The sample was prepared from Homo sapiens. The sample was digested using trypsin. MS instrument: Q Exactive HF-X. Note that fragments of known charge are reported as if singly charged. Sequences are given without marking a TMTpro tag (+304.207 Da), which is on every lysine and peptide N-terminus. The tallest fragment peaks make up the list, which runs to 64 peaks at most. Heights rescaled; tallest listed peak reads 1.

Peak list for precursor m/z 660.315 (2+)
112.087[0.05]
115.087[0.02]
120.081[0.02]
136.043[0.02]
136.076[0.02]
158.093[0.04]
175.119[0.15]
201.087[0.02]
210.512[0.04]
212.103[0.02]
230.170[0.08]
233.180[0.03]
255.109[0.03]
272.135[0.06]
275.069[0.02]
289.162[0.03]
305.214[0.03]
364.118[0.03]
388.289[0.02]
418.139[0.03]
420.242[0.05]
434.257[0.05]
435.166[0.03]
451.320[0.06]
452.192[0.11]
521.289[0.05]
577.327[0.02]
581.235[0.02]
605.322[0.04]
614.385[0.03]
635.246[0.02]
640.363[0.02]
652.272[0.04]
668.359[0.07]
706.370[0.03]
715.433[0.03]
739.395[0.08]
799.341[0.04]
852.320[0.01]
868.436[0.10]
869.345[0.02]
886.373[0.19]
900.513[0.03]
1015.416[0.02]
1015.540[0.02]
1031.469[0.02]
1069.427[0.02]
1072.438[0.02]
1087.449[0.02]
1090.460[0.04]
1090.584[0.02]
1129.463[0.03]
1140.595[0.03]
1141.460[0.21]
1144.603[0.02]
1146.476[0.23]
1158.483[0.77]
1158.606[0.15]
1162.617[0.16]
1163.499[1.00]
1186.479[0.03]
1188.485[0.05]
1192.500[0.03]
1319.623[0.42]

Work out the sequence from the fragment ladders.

For the precursor at m/z 660.315 in charge state 2+, the neutral mass is 1318.615 Da.

y ladder from the C-terminus, baseline water + proton = 19.018:
y1 175.119: +156.101 = R
y2 289.162: +114.043 = N
y3 452.192: +163.030 = M(+31.99)
y4 581.235: +129.043 = E
y5 652.272: +71.037 = A
y6 799.341: +147.069 = F
y7 886.373: +87.032 = S
Subtract the last y ion from the whole peptide (MH+): 433.25 = E with the terminal +304.21

Beginning at a proton (1.007), read the b ions from the N-terminus:
b1 434.257: +433.250 = E with the terminal +304.21
b2 521.289: +87.032 = S
b3 668.359: +147.070 = F
b4 739.395: +71.036 = A
b5 868.436: +129.041 = E
b6 1031.469: +163.033 = M(+31.99)
How far from the last b ion to MH+ minus water? 270.14 = a gap that could be N + R

The spectrum is assigned to ESFAEM(diox)NR, calculated mass 1318.615 Da.

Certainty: probable
Explained peaks:
  175.119 y(1) +R
  289.162 y(2) +N
  452.192 y(3) +M(diox)
  581.235 y(4) +E
  652.272 y(5) +A
  799.341 y(6) +F
  886.373 y(7) +S
  434.257 b(1) +E
  521.289 b(2) +S
  668.359 b(3) +F
  739.395 b(4) +A
  868.436 b(5) +E
  1031.469 b(6) +M(diox)
  158.093 y(1)-17
  272.135 y(2)-17
  435.166 y(3)-17
  635.246 y(5)-17
  869.345 y(7)-17
  640.363 a(3)
  1319.623 precursor
  364.118 internal AEM(diox)
  112.087 imm. R-17
  120.081 imm. F
  305.214 whole tag